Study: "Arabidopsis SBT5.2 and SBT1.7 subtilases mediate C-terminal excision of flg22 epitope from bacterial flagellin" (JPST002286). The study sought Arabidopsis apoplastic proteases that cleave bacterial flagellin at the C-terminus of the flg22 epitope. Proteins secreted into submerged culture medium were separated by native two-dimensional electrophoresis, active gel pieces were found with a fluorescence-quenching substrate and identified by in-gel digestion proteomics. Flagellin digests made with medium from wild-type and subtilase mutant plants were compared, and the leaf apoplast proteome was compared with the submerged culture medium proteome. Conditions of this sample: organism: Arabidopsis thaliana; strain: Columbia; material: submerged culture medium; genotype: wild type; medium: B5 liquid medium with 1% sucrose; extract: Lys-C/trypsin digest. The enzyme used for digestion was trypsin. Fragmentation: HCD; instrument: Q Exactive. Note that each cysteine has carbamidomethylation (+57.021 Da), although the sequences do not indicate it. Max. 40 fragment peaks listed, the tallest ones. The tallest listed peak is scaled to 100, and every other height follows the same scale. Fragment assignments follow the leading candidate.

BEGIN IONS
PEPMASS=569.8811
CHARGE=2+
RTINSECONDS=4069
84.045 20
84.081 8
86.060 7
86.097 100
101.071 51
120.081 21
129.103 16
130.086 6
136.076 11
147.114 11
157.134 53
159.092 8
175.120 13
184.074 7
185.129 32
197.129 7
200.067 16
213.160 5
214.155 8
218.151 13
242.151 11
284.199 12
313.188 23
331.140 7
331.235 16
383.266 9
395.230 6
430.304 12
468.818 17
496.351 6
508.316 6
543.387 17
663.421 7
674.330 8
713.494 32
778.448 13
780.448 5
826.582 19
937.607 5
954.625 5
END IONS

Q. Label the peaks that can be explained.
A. 147.114 y1 | 218.151 y2 | 331.235 y3 | 430.304 y4 | 543.387 y5 | 713.494 y7 | 826.582 y8 | 185.129 b2 | 313.188 b3 | 129.103 y1-H2O | 130.086 y1-NH3 | 937.607 y9-NH3 | 157.134 a2 | 213.160 internal-LV | 214.155 internal-LQ-CO | 242.151 internal-LQ | 284.199 internal-LGL | 383.266 internal-GLLV | 84.045 Imm-Q-NH3 | 84.081 Imm-K-NH3 | 86.097 Imm-L/I | 101.071 Imm-Q

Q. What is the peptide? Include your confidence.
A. ALQLGLLVLAK
Reliability: 0.99

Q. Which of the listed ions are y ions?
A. y1, y2, y3, y4, y5, y7 and y8.